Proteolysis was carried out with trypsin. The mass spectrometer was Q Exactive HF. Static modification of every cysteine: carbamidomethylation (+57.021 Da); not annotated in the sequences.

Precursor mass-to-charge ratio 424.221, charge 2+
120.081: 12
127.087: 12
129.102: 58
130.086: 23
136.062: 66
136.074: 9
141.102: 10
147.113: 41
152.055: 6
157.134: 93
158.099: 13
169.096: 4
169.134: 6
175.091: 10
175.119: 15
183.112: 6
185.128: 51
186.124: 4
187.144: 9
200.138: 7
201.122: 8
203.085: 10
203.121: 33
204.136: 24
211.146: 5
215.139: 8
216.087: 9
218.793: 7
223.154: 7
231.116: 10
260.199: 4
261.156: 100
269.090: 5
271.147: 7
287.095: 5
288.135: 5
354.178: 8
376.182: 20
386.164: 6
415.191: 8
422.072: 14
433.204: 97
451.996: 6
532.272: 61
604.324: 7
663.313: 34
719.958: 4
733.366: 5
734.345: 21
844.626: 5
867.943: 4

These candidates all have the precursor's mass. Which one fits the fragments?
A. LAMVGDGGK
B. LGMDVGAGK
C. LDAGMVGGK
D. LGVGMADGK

The answer is A.

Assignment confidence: high, 99%
Assignments: 129.102 = y1-H2O | 130.086 = y1-NH3 | 147.113 = y1 | 157.134 = a2 | 175.091 = int(AM-CO) | 185.128 = b2 | 186.124 = y2-H2O | 203.085 = int(AM) | 203.121 = int(MV-CO) | 204.136 = y2 | 231.116 = int(MV) | 261.156 = y3 | 288.135 = int(MVG) | 376.182 = y4 | 415.191 = y5-H2O | 433.204 = y5 | 532.272 = y6 | 663.313 = y7 | 734.345 = y8